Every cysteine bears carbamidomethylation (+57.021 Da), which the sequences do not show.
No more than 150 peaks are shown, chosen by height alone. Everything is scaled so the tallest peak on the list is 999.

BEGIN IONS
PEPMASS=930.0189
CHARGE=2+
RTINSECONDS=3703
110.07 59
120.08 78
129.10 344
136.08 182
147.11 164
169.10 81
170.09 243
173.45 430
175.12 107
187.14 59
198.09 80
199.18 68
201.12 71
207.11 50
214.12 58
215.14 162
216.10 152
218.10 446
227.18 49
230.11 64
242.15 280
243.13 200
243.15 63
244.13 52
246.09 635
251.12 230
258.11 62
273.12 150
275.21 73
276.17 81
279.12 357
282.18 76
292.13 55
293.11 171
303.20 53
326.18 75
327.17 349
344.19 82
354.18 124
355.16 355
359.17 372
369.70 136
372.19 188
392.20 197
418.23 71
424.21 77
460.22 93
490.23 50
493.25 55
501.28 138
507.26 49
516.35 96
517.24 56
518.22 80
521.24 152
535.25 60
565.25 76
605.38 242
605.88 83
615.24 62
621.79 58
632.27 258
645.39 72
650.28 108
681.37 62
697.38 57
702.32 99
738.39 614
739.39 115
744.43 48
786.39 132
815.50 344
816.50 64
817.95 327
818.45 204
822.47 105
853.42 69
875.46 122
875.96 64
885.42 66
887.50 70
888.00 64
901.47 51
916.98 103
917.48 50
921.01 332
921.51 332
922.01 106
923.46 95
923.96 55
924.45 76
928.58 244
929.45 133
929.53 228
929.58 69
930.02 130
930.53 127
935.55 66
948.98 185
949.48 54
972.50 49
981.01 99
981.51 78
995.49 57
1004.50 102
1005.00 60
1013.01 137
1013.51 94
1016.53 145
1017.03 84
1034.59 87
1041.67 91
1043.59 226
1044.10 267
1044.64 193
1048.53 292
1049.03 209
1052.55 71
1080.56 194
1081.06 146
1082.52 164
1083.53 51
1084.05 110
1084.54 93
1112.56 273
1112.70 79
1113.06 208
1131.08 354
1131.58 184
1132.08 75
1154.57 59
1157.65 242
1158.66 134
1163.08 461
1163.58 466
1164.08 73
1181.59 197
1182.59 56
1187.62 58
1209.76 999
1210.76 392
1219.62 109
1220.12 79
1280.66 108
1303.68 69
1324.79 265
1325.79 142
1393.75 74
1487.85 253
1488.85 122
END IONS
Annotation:
mz,ion
147.11,y1 +K
275.21,y2 +K
516.35,y5 +GAL
645.39,y6 +E
815.50,y8 +GL
1041.67,y10 +LL
1112.70,y11 +A
1209.76,y12 +P
605.38,y12++
1324.79,y13 +D
1487.85,y14 +Y
744.43,y14++
822.47,y16++ +GV
216.10,b2 +QS
273.12,b3 +G
372.19,b4 +V
535.25,b5 +Y
650.28,b6 +D
129.10,y1-H2O
198.09,b2-H2O
354.18,b4-H2O
355.16,b4-NH3
517.24,b5-H2O
518.22,b5-NH3
632.27,b6-H2O
344.19,a4
507.26,a5
921.01,p-H2O++
930.02,p++
242.15,int(GAL)
244.13,int(SGV)
258.11,int(EGA)
282.18,int(PAL)
136.08,immonium Y
243.15,int(GAL) isotope
605.88,y12++ isotope
816.50,y8 isotope
921.51,p-H2O++ isotope
922.01,p-H2O++ 2nd isotope
1210.76,y12 isotope
1325.79,y13 isotope
1488.85,y14 isotope
Call: QSGVYDPALLGLEGALKK
Certainty: 0.99
Modified residues: none | Formula: C84H139N21O26 | Mass error: +1.7 ppm | Source protein: Polyferredoxin (SMUL_2904, A0AA86E0M7) | Protein positions: 165-182 | Taxon: Sulfurospirillum multivorans | Neutral mass: 1858.023 Da | Order not shown by the fragments: Q1-S2, G11-L12, G14-L16

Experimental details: Species listed for the study: Sulfurospirillum multivorans and Sulfurospirillum cavolei NBRC 109482. Enzyme: trypsin. Setup: Orbitrap Fusion, HCD.